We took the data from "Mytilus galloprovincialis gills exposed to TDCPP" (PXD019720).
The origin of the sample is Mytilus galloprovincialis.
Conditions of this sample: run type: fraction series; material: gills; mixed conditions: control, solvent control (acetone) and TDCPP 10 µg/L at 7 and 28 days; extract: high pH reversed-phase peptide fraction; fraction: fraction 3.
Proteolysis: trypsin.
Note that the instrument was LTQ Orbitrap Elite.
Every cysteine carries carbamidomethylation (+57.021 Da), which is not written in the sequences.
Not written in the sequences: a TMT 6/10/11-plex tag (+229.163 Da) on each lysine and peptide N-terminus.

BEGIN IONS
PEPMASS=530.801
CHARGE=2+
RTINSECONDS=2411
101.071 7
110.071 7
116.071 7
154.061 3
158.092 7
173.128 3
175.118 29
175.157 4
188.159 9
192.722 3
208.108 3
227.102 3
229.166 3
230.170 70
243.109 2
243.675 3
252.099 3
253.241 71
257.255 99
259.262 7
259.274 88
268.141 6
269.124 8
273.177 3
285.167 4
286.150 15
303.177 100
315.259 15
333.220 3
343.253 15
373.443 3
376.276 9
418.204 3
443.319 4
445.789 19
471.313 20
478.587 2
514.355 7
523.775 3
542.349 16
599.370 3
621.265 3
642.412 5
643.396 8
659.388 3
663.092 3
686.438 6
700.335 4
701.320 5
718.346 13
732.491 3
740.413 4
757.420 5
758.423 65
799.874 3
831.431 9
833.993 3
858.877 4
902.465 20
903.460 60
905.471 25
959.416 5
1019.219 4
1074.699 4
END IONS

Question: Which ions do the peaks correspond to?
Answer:
m/z 175.118: y1
m/z 303.177: y2
m/z 418.204: y3
m/z 718.346: y6
m/z 343.253: b1
m/z 471.313: b2
m/z 542.349: b3
m/z 643.396: b4
m/z 758.423: b5
m/z 158.092: y1-NH3
m/z 285.167: y2-H2O
m/z 286.150: y2-NH3
m/z 700.335: y6-H2O
m/z 701.320: y6-NH3
m/z 740.413: b5-H2O
m/z 315.259: a1
m/z 443.319: a2
m/z 514.355: a3
m/z 101.071: imm. Q
m/z 230.170: cleaved tag

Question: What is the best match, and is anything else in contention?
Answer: LQATDQR
Probability correct: 99%